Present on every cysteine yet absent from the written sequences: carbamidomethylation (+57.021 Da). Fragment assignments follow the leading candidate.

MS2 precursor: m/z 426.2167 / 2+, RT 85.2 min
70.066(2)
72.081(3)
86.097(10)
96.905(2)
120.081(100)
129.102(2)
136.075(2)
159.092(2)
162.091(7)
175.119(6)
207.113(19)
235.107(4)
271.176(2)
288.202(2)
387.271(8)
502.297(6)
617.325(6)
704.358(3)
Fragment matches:
* 72.08 = immonium V
* 86.10 = immonium L/I
* 120.08 = immonium F
* 175.12 = y1
* 207.11 = a2
* 235.11 = b2
* 271.18 = y2-NH3
* 288.20 = y2
* 387.27 = y3
* 502.30 = y4
* 617.33 = y5
* 704.36 = y6
Likeliest peptide: FSDDVLR
Assignment confidence: 99%
Theoretical neutral mass: 850.4185 Da; Precursor error: +0.4 ppm; Order not shown by the fragments: none

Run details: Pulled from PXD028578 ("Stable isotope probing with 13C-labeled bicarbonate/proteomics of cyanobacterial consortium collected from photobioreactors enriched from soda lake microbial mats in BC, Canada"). The sample was digested using trypsin. Fragmentation: HCD; instrument: Q Exactive.